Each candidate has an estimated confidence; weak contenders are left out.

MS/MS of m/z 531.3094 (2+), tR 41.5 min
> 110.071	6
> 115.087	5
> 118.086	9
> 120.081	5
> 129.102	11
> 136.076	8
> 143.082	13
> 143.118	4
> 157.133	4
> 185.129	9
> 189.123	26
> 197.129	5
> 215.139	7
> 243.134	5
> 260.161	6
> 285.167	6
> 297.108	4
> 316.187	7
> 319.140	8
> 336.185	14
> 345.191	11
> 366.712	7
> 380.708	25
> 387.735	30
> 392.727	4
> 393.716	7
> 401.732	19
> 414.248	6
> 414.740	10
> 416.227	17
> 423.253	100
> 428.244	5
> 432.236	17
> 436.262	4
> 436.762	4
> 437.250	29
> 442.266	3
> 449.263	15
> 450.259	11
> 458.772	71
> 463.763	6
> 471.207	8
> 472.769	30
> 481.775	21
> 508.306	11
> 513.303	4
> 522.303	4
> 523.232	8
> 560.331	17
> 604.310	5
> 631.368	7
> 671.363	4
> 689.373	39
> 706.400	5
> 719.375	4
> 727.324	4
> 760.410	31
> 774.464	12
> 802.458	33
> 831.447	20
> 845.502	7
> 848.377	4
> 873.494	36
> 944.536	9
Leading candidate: RQFKEIAAV 99%
Modified residues: none
Formula: C48H80N14O13
Calculated mass: 1060.6029 Da
Precursor error: +1.2 ppm
Share of listed intensity explained: 44%
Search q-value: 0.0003
Organism: Homo sapiens
Stretches of unproven order: R1-Q2
Annotated peaks: 115.087 internal-AA-CO; 118.086 y1; 120.081 imm(F); 143.082 internal-AA; 157.133 internal-IA-CO; 185.129 internal-IA; 189.123 y2; 215.139 internal-EI-CO; 243.134 internal-EI; 260.161 y3; 285.167 b2; 336.185 b5-H2O^2+; 345.191 b5^2+; 392.727 b6-H2O^2+; 401.732 b6^2+; 428.244 b7-H2O^2+; 432.236 b3; 437.250 b7^2+; 442.266 internal-KEIA; 463.763 b8-H2O^2+; 472.769 b8^2+; 522.303 p-H2O^2+; 560.331 b4; 671.363 b5-H2O; 689.373 b5; 774.464 a6; 802.458 b6; 845.502 a7; 873.494 b7; 944.536 b8

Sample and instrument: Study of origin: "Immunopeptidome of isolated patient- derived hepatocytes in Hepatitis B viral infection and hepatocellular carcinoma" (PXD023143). Sample: Homo sapiens. Sample details: extract: HLA-I bound peptides (immunoprecipitation). The experiment did not involve protease digestion of the sample. Data were collected with HCD fragmentation on Orbitrap Fusion Lumos.